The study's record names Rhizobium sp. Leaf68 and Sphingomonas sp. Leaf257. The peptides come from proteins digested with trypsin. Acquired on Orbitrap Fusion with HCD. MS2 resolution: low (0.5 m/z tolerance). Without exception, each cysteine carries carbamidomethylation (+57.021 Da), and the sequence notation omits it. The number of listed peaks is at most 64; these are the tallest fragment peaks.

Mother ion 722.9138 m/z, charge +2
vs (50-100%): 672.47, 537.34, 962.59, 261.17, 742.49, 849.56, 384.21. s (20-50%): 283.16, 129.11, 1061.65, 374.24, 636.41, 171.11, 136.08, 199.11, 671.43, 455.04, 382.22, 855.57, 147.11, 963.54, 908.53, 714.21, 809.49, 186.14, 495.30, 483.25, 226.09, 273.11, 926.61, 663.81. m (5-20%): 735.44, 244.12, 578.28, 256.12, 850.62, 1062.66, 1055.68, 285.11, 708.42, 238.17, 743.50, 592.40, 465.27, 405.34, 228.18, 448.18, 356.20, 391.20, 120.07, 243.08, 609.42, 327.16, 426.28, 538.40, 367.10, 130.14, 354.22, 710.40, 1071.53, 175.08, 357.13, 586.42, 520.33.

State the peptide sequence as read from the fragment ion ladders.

Given a precursor m/z of 722.9138 and a charge of 2+, the neutral mass equals 1443.813 Da.

We read the y series from the C-terminus, starting from water plus a proton (19.018):
y1 147.11: +128.09 = K/Q
y2 261.17: +114.06 = N
y3 374.24: +113.07 = L/I
y4 537.34: +163.10 = Y
y5 636.41: +99.07 = V
y6 735.44: +99.03 = V
y7 849.56: +114.12 = N
y8 962.59: +113.03 = L/I
y9 1061.65: +99.06 = V
What remains between the final y ion and the whole peptide (MH+)? 383.17 = a gap that this step does not resolve

b series, N-terminal end first, starting from the mass of a proton (1.007):
b2 199.11: +198.10 = a gap that fits P + T, or V + V (order open)
b3 256.12: +57.01 = G
b4 384.21: +128.09 = K/Q
b5 483.25: +99.04 = V
b7 710.40: +227.15 = a gap that fits A + R, or K/Q + V, or L/I + N (order open)
b8 809.49: +99.09 = V
b9 908.53: +99.04 = V
b10 1071.53: +163.00 = Y
Interval from the last b ion to the full peptide (MH+ less H2O): 355.28 = a gap that this step does not resolve

Putting the steps together: <198.10>G(K/Q)VLNVVYLN(K/Q). This is not a full sequence. Each L may be isoleucine.

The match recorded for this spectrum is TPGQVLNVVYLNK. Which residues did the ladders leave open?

Gap 198.10 -> TP (198.100)
Calculated mass 1443.809 Da; observed 1443.813 Da.

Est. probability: 0.99
What each peak is:
129.11 → y(1)-18
136.08 → imm(Y)
147.11 → y(1)
171.11 → a(2)
199.11 → b(2)
228.18 → a(3)
238.17 → b(3)-18
243.08 → y(2)-18
244.12 → y(2)-17
256.12 → b(3)
261.17 → y(2)
356.20 → a(4) or y(3)-18
367.10 → b(4)-17
374.24 → y(3)
384.21 → b(4)
465.27 → b(5)-18
483.25 → b(5)
520.33 → y(4)-17
537.34 → y(4)
538.40 → y(4) 13C
578.28 → b(6)-18
636.41 → y(5)
672.47 → y(12)^2
710.40 → b(7)
714.21 → precursor-18^2
735.44 → y(6)
809.49 → b(8)
849.56 → y(7)
850.62 → y(7) 13C
908.53 → b(9)
962.59 → y(8)
963.54 → y(8) 13C
1061.65 → y(9)
1062.66 → y(9) 13C
1071.53 → b(10)